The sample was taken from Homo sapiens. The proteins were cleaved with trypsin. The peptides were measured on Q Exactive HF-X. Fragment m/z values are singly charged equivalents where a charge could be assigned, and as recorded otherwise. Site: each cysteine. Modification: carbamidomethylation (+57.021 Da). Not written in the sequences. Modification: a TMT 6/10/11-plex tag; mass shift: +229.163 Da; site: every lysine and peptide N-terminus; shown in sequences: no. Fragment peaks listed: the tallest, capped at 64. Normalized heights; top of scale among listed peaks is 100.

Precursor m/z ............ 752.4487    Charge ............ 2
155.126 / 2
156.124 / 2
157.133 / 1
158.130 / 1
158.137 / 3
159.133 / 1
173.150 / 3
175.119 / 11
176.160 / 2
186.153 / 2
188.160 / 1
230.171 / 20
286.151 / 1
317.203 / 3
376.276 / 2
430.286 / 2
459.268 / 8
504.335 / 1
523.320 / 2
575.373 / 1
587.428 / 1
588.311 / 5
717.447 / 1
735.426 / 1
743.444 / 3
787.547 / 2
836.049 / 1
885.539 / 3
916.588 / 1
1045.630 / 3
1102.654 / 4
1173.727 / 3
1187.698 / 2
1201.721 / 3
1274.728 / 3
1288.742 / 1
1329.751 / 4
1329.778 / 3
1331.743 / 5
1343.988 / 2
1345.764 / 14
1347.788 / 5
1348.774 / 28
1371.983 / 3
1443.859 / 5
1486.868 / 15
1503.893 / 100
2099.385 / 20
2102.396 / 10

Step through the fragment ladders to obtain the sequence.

The precursor has m/z 752.4487 and charge 2+, which gives a neutral mass of 1502.883 Da.

y ions read from the C-terminal end; the starting point is water plus a proton (19.018):
y1 175.119: +156.101 = R
y? 459.268: +284.149 = a gap that may be Q + R (this step gives no order)
y? 588.311: +129.043 = E
y? 1187.698: +599.387 = an open gap
Remaining mass between the last y ion and MH+: 316.19 = S with the terminal +229.16

b series, reading in from the N-terminus, initial value a proton (1.007):
b1 317.203: +316.196 = S with the terminal +229.16
b2 430.286: +113.083 = L/I
b3 787.547: +357.261 = K(+229.16)
b4 916.588: +129.041 = E
b5 1045.630: +129.042 = E
b6 1102.654: +57.024 = G
b7 1201.721: +99.067 = V
b8 1329.778: +128.057 = Q
Last b -> MH+ - H2O (whole peptide): 156.10 = R

Spectrum assigned to SLKEEGVQR (calc. 1502.882 Da). The mass differences alone cannot distinguish L from I.

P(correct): 99%
Peak assignments: y1 (175.119), y4 (459.268), y5 (588.311), y8 (1187.698), b1 (317.203), b2 (430.286), b3 (787.547), b4 (916.588), b5 (1045.630), b5++ (523.320), b6 (1102.654), b7 (1201.721), b8 (1329.778), y2-NH3 (286.151), a7 (1173.727), prec-H2O++ (743.444), prec (1503.893), cleaved tag (230.171)